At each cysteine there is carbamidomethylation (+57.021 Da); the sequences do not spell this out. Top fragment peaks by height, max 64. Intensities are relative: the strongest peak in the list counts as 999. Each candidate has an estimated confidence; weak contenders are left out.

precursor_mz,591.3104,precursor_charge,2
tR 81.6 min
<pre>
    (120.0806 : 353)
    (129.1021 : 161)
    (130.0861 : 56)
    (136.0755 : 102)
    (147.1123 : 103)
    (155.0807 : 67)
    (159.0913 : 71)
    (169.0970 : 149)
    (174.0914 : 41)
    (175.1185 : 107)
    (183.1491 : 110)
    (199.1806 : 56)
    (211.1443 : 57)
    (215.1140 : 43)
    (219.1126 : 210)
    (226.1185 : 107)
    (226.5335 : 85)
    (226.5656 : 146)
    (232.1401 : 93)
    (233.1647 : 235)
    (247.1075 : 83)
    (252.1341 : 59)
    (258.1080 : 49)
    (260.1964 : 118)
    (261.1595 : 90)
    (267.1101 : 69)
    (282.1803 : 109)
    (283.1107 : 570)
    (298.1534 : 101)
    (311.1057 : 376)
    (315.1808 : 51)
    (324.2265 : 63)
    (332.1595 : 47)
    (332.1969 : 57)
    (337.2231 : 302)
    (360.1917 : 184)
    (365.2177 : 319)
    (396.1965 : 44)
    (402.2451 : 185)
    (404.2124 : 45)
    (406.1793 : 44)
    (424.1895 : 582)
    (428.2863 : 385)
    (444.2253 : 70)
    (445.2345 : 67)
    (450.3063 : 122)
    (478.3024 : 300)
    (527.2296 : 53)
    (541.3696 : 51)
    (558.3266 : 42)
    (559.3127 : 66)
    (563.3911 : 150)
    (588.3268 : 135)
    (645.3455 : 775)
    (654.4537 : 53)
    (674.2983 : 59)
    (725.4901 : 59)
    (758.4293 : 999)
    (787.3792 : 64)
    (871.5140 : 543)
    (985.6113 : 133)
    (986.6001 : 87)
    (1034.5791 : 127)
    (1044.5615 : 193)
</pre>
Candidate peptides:
1. M(ox)YILGWGIGR (0.99)
Modifications: oxidation on M1; Calculated monoisotopic mass: 1180.6063 Da; Mass error: -0.0 ppm; Backbone bonds with an ion: 8 of 9; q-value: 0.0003; Species: Fervidobacterium changbaicum; Cleavage: one end was not made by the enzyme; Stretches of unproven order: G7-I8
Ions assigned: 136.0755 -> imm Y; 159.0913 -> imm W; 175.1185 -> y1; 215.1140 -> y2-NH3; 232.1401 -> y2; 247.1075 -> b2-CH4SO; 283.1107 -> a2; 311.1057 -> b2; 360.1917 -> b3-CH4SO; 396.1965 -> a3; 402.2451 -> y4; 406.1793 -> b3-H2O; 424.1895 -> b3; 559.3127 -> precursor-CH4SO++; 588.3268 -> y5; 645.3455 -> y6; 758.4293 -> y7; 871.5140 -> y8; 1034.5791 -> y9

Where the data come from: Derived from Fervidobacterium changbaicum. Sample details: strain: CBS-1; genome: CP026721. The proteins had been digested by trypsin. The spectra were recorded on Orbitrap Exploris 480.